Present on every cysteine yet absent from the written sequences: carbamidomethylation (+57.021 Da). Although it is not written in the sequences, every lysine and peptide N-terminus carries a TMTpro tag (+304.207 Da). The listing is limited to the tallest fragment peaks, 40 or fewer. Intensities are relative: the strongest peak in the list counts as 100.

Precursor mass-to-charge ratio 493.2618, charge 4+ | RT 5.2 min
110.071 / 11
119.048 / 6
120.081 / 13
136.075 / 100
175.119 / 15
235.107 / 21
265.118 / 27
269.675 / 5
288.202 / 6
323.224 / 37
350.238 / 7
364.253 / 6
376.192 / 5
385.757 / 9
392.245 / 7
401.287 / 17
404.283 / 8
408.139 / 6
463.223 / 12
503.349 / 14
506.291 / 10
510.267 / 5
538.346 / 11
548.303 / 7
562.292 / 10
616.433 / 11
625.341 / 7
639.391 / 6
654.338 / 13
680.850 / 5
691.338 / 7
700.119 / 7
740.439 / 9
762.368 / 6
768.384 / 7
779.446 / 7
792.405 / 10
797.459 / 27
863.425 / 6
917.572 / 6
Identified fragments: {"y(1)": 175.12, "y(2)": 288.20, "y(3)": 401.29, "y(4)": 538.35, "y(4)^2": 269.68, "y(5)": 639.39, "y(6)": 740.44, "y(7)": 797.46, "y(7)-H2O": 779.45, "internal FS": 235.11, "Imm-H": 110.07, "Imm-F": 120.08, "Imm-Y": 136.08}
Candidate: YEDFSNLGTTHLLR
Confidence: 99%
Modifications: only the fixed ones | Mass error: -2.5 ppm | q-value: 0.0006 | Species: Homo sapiens | Observed mass: 1969.018 Da | Order not shown by the fragments: Y1-L7

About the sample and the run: Organism(s): Homo sapiens. Sample conditions: run type: fraction series; material: spinal cord tissue; extract: high-pH reversed-phase peptide fraction; fraction: 86. enzyme=trypsin. These are HCD spectra acquired on Orbitrap Astral.